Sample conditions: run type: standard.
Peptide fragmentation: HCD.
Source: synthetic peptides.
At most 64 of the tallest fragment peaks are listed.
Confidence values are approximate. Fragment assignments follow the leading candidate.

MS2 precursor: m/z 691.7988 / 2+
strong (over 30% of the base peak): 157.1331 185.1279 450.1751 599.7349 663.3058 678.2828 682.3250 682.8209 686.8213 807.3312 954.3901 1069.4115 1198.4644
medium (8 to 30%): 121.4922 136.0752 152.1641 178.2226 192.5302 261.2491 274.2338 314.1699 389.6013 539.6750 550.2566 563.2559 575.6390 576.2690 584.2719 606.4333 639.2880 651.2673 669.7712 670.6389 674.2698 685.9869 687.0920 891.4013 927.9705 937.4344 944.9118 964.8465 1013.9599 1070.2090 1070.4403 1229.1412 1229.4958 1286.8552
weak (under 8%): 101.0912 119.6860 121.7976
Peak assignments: 450.1751 is y3, 563.2559 is y4, 678.2828 is y5, 807.3312 is y6, 954.3901 is y7, 1069.4115 is y8, 1198.4644 is y9, 599.7349 is y9++, 185.1279 is b2, 314.1699 is b3, 576.2690 is b5, 157.1331 is a2
Plausible peptides:
#1 ALEDFEDLC(cam)DR (almost certain, 99%)
Theoretical neutral mass: 1381.5820 Da; Precursor error: +0.8 ppm; Matched intensity: 40%; Order not shown by the fragments: A1-L2, C9-R11